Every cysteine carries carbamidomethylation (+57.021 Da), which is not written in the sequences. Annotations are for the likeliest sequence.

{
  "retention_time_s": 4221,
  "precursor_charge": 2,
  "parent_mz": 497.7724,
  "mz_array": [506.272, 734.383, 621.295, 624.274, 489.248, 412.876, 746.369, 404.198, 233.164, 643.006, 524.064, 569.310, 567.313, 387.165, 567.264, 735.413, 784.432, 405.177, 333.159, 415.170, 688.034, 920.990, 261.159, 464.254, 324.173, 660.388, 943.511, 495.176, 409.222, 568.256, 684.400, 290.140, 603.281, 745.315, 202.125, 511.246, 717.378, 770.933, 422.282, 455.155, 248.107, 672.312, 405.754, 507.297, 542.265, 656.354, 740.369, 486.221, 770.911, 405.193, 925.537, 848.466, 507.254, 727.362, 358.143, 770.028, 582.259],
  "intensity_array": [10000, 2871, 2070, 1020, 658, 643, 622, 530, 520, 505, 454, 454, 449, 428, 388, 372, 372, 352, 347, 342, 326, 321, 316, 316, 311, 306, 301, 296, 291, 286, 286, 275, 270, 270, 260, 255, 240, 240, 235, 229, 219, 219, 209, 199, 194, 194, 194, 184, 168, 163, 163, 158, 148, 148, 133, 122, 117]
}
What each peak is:
409.22	y3 +SFR
506.27	y4 +P
621.30	y5 +D
734.38	y6 +L
261.16	b2 +FL
489.25	y4-NH3
233.16	a2
Leading candidate: FLLDPSFR
Confidence: 98%
Elemental formula: C48H71N11O12
Calculated mass: 993.5284 Da
Mass error: +1.9 ppm
Bond coverage: 4 of 7
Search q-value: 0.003
From protein: GCN5-related N-acetyltransferase (Fjoh_2015, A5FIB9)
Residues: 230-237
Species: Flavobacterium johnsoniae
Cleavage: one end was not made by the enzyme
Order taken from the database: F1-L2, S6-R8

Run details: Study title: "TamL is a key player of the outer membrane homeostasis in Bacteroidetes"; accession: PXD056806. Organism(s): Flavobacterium johnsoniae. The study asks what the TamA-like lipoprotein TamL does in the Bacteroidota Flavobacterium johnsoniae, using an IPTG-controlled TamL depletion strain. Cells were grown with IPTG (TamL expressed) or without it (TamL depleted), and outer membrane fractions and outer membrane vesicles were compared by label-free proteomics, with lipidomics and pull-downs as further analyses. Recorded for this sample: medium: CYE medium. The digest was prepared with trypsin. Run on timsTOF Pro.